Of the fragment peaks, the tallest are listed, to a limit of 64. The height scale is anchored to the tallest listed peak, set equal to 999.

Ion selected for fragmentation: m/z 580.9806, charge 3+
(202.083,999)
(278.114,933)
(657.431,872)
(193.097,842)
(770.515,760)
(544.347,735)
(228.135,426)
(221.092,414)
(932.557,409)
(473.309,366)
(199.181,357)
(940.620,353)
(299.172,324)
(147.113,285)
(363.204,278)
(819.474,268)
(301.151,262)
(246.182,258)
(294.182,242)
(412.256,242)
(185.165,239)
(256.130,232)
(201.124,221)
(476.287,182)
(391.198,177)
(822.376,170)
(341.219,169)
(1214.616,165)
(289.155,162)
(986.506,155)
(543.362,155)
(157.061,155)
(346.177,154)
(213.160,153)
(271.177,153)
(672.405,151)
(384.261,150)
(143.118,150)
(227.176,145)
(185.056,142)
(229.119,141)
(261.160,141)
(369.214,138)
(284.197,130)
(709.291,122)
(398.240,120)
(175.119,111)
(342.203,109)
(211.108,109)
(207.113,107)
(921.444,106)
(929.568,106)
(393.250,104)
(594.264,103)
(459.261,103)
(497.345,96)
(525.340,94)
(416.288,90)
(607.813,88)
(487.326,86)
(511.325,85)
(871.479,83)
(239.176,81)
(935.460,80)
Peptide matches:
* SNVLIDLDNNHIVFK (near certain)
Modified residues: none; Monoisotopic mass: 1739.9206 Da; Bonds covered: 8 of 14; Order not shown by the fragments: S1-N2, D6-L7, N9-I12
Identified fragments:
* 147.113 = y_1
* 294.182 = y_2
* 393.250 = y_3
* 871.479 = y_7
* 986.506 = y_8
* 1214.616 = y_10
* 607.813 = y_10++
* 202.083 = b_2
* 301.151 = b_3
* 185.056 = b_2-NH3
Apparently also in the isolation window: GYGLLIAGGIVK [z=2] - b_2 221.092, y_2 246.182, b_3 278.114, b_4 391.198, y_4 416.288, y_5 473.309, y_6 544.347, y_7 657.431, y_8 770.515, y_10 940.620

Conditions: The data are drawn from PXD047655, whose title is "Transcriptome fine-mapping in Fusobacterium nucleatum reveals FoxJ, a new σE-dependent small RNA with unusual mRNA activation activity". The sample originates from Fusobacterium nucleatum subsp. nucleatum ATCC 23726. The sample: strain: ATCC 23726; material: cells; genome: NZ_CP028109.1. Digestion: trypsin. Spectra from Orbitrap Fusion, fragmentation method HCD.